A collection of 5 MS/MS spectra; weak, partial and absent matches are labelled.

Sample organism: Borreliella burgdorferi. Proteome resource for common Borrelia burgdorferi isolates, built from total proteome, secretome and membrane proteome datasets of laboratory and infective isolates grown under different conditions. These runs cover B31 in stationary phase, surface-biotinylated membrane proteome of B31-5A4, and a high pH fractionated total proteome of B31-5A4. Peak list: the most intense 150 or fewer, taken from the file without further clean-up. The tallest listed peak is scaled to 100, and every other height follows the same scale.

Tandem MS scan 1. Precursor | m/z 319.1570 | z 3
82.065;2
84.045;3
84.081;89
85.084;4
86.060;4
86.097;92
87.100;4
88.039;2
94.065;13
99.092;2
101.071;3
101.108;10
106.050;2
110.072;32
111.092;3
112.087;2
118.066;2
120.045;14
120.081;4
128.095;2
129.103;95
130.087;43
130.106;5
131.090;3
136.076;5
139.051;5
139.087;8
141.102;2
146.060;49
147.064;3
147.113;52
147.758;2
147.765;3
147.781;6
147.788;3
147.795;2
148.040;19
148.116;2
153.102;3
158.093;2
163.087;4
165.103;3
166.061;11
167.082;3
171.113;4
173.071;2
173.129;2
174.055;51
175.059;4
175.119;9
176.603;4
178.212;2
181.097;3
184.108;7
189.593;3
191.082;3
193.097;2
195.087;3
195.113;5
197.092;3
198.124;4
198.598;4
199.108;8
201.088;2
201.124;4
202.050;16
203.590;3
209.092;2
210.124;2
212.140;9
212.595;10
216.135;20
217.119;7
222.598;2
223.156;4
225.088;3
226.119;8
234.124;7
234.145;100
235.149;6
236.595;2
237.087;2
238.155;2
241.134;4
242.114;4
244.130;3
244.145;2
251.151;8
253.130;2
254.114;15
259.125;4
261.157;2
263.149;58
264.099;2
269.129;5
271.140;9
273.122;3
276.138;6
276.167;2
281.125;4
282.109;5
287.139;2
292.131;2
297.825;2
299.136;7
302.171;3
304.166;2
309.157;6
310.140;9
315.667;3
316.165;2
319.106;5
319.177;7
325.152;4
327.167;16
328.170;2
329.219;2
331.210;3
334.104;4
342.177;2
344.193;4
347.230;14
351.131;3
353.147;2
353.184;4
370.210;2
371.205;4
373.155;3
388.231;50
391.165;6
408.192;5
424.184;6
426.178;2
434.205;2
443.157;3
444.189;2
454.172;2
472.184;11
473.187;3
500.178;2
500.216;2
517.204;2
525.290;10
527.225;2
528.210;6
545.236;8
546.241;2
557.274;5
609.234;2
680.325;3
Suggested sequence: not identified
Neutral mass: 954.449 Da

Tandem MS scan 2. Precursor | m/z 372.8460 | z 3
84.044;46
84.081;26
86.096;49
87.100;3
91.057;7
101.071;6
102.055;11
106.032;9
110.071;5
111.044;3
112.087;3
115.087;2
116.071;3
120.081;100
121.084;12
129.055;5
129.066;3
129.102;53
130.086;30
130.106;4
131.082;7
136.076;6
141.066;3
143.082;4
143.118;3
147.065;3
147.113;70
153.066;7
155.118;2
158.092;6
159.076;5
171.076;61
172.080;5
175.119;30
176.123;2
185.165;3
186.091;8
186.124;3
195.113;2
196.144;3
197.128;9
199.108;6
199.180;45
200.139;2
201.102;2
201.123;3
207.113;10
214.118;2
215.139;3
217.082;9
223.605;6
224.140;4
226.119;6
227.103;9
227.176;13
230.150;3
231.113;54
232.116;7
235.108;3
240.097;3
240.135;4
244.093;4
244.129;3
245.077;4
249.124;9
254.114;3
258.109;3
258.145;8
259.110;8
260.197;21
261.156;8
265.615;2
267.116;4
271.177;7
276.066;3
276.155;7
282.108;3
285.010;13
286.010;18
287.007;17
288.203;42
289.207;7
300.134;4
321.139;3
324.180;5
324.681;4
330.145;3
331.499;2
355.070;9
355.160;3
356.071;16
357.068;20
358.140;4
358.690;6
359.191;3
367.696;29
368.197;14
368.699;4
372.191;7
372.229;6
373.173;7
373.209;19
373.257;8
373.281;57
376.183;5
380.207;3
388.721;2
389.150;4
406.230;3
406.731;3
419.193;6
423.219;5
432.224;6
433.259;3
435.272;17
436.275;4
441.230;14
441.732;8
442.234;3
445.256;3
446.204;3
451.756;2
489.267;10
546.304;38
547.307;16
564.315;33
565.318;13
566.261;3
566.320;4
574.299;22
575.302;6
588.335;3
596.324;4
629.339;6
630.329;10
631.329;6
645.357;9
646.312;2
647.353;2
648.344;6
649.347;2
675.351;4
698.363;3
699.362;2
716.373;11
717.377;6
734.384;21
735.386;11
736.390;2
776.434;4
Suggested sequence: KN(deam)Y(ph)DAALIK, very likely, 95%
Precursor mass error: -9.1 ppm; Neutral mass: 1115.516 Da; Order not fixed by the main ion series: K1-N2, D4-L7
Assigned peaks: immonium K-NH3 at 84.081, immonium L/I at 86.096, immonium L/I 13C at 87.100, y(1)-H2O at 129.102, y(1)-NH3 at 130.086, y(1)-H2O 13C at 130.106, immonium Y at 136.076, y(1) at 147.113, b(2)-H2O at 226.119, b(2)-NH3 at 227.103, b(3)(2+) at 244.093, b(2) at 244.129, y(2) at 260.197

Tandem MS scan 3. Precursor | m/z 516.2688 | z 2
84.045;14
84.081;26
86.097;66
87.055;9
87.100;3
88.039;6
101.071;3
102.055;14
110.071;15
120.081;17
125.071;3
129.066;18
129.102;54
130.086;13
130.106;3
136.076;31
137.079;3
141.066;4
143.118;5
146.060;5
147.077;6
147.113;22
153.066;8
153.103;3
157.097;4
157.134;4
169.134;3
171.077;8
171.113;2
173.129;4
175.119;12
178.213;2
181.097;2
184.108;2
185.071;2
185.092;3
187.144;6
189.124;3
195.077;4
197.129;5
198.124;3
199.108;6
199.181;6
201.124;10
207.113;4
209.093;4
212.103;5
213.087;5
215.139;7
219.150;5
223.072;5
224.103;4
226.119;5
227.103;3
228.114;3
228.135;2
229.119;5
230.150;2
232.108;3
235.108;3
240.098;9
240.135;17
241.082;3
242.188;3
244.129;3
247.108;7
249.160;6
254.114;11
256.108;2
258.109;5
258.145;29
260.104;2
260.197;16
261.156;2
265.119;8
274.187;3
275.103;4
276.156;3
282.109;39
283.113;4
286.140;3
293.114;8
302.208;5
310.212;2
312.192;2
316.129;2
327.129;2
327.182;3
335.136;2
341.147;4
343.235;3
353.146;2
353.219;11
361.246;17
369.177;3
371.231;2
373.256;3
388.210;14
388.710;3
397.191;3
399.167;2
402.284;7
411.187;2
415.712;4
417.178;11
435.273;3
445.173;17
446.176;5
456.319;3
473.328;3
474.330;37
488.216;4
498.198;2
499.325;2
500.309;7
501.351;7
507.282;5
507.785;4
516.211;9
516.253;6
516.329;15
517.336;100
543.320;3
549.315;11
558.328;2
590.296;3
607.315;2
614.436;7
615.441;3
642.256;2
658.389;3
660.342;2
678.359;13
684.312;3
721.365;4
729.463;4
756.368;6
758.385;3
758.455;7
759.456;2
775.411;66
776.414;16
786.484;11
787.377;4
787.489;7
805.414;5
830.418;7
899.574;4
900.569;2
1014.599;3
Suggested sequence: GLS(ph)GYITIK, toss-up, 55%; alternatively GLSGY(ph)ITIK, toss-up, 40%
The doubt is over which residue is modified.
Neutral mass: 1030.523 Da
Assigned peaks, assuming the first: immonium K-NH3 at 84.081, immonium L/I at 86.097, immonium L/I 13C at 87.100, y(1)-H2O at 129.102, y(1)-NH3 at 130.086, y(1)-H2O 13C at 130.106, immonium Y at 136.076, immonium Y 13C at 137.079, a(2) at 143.118, y(1) at 147.113, b(2)-H2O at 153.103, b(2) at 171.113, b(3)-H3PO4 at 240.135, y(2)-H2O at 242.188, y(2) at 260.197, y(3)-H2O at 343.235, y(3) at 361.246, y(4)-H2O at 456.319, y(4) at 474.330

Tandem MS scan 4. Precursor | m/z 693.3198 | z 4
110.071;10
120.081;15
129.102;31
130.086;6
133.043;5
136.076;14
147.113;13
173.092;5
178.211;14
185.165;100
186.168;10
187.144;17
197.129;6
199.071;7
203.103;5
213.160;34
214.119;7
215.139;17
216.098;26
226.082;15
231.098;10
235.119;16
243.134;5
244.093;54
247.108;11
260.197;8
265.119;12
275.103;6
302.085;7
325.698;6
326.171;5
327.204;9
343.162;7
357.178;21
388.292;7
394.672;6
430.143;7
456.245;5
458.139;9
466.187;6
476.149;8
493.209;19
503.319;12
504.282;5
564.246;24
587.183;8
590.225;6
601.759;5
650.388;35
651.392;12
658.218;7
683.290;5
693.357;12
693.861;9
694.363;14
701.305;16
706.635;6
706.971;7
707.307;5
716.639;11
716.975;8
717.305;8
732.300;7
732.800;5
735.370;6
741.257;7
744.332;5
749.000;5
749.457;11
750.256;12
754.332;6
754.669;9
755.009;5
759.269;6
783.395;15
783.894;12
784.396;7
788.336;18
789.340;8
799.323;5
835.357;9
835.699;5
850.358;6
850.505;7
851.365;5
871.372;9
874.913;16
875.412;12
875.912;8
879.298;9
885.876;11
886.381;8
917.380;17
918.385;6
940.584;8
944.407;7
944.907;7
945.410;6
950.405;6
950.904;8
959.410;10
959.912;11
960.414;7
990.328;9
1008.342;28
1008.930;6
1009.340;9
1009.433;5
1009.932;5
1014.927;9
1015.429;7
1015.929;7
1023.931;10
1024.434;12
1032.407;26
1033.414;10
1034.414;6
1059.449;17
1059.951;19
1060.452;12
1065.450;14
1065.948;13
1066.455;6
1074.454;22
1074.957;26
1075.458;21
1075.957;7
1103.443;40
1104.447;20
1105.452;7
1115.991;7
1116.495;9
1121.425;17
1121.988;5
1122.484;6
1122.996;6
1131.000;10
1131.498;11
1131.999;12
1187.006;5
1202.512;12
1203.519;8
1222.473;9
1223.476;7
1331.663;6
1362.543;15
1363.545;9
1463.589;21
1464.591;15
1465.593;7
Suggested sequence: unassigned
Neutral mass: 2769.250 Da

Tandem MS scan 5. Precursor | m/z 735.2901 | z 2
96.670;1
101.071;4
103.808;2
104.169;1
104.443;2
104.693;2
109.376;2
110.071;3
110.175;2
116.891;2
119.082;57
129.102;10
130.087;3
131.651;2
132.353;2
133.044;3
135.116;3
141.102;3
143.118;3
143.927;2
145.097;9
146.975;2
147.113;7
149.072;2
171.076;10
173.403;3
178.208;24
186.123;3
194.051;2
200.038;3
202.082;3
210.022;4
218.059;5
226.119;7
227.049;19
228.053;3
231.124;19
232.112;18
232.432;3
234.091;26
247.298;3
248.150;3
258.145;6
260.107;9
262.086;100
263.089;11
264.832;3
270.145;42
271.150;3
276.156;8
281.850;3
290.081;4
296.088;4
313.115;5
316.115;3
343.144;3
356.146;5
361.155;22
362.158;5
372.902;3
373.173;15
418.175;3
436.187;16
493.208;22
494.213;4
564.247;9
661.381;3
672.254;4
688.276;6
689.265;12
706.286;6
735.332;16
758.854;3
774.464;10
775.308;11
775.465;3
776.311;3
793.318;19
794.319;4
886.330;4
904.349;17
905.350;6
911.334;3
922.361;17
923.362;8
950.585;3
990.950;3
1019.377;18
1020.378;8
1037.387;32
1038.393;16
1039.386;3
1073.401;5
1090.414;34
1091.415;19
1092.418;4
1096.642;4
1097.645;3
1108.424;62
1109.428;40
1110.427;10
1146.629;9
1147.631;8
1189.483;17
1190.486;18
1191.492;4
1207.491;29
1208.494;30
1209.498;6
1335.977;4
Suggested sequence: unassigned
Neutral mass: 1468.566 Da